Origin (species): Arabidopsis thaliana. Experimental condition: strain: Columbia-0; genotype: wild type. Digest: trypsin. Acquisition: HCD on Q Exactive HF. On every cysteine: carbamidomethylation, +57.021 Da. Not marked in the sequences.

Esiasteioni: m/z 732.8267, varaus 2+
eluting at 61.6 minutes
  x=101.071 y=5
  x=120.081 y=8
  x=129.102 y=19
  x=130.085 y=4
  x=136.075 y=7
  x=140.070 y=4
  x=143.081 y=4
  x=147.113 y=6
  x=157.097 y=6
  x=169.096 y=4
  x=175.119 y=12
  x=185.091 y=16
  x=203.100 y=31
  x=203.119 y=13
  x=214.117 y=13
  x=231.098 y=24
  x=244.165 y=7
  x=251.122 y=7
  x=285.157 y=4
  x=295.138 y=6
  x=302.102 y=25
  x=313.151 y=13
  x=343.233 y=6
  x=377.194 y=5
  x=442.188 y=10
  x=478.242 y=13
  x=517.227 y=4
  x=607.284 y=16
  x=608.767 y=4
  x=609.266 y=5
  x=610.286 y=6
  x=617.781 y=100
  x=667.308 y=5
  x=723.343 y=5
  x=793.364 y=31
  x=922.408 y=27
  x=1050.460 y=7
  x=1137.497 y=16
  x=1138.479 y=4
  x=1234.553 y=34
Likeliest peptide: TEPSQEWETMAR (0.99)
PTMs: none
Molecular formula: C61H93N17O23S
Monoisotopic mass: 1463.6351 Da
Intensity explained: 70%
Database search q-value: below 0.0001
Observed mass: 1463.639 Da
Peak assignments:
101.07: imm. Q
157.10: PS-CO internal
175.12: y1
185.09: PS internal
203.10: a2
231.10: b2
295.14: PSQ-H2O internal
313.15: PSQ internal
377.19: y3
478.24: y4
517.23: y8-NH3++
607.28: y5
608.77: y10-H2O++
609.27: y10-NH3++
617.78: y10++
793.36: y6
922.41: y7
1050.46: y8
1137.50: y9
1234.55: y10